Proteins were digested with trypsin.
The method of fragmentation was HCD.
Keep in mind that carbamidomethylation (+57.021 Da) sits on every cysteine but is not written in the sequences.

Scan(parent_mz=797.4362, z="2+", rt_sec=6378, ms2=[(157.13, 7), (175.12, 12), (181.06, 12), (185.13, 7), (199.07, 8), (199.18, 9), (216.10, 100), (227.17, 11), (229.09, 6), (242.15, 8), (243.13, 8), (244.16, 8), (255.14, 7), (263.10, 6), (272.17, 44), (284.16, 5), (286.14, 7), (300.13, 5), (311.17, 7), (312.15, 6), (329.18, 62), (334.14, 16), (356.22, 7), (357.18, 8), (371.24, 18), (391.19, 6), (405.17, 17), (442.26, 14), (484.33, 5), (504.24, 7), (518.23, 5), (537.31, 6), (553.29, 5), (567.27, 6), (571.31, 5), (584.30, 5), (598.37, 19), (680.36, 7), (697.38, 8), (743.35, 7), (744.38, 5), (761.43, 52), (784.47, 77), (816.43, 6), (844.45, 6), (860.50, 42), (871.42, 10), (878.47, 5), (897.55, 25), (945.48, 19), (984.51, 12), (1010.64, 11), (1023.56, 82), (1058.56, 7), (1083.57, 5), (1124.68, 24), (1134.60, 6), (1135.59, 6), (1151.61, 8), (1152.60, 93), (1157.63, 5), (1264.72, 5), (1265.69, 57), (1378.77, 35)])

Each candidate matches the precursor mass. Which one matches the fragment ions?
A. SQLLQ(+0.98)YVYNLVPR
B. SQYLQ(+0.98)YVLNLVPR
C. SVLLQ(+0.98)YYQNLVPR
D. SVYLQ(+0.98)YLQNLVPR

Pick A, SQLLQ(+0.98)YVYNLVPR.

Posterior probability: 0.99
Fragment assignments: 175.12 y1 | 199.07 b2-NH3 | 199.18 int. LL-CO | 216.10 b2 | 227.17 int. LL | 242.15 int. QL | 243.13 int. LQ(+0.98) | 255.14 y2-NH3 | 272.17 y2 | 311.17 b3-H2O | 312.15 b3-NH3 | 329.18 b3 | 356.22 int. LLQ(+0.98) | 371.24 y3 | 391.19 int. YNL | 442.26 b4 | 553.29 b5-H2O | 571.31 b5 | 598.37 y5 | 761.43 y6 | 860.50 y7 | 1023.56 y8 | 1152.60 y9 | 1265.69 y10 | 1378.77 y11
Probably mixed in: AIDGLNLLPTLLQGR, 2+, precursor 797.47. Ions: 185.13 b2 | 357.18 b4 | 697.38 b7 | 784.47 y7 | 897.55 y8 | 1124.68 y10